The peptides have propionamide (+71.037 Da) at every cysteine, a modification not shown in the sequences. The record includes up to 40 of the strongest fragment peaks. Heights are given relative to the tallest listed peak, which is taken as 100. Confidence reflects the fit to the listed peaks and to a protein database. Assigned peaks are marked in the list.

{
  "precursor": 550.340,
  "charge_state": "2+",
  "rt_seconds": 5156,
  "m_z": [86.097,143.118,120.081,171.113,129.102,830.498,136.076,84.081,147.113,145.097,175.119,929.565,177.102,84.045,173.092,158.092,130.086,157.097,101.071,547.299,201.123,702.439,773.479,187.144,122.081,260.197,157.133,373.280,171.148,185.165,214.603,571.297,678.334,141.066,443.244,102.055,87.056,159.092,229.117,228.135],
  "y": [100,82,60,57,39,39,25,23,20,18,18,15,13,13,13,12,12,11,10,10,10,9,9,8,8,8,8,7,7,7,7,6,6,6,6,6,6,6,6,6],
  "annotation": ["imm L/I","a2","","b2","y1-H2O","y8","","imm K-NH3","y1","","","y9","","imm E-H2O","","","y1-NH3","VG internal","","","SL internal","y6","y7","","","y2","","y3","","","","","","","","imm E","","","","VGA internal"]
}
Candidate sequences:
1. AVVGASLELIK, 99%
PTMs: none
Calculated mass: 1098.6649 Da
Explained intensity: 64%
Bonds covered: 7 of 10
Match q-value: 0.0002
From protein: Large ribosomal subunit protein eL24-related N-terminal domain-containing protein (PANT1444_LOCUS14943, A0A7S0EZX2)
Measured neutral mass: 1098.665 Da

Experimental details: Viral lysates: SDS lysis, SDS-PAGE and in-gel trypsin digestion, 60 min gradient. Cells: SDS lysis, bead beating and sonication, S-Trap in-solution trypsin digestion, 120 min gradient. Nano-LC-MS/MS on Q Exactive Plus or HF, positive mode, data-dependent HCD. Conditions of this sample: method: Q Exactive HF. The proteins had been digested by trypsin. Fragmented by HCD.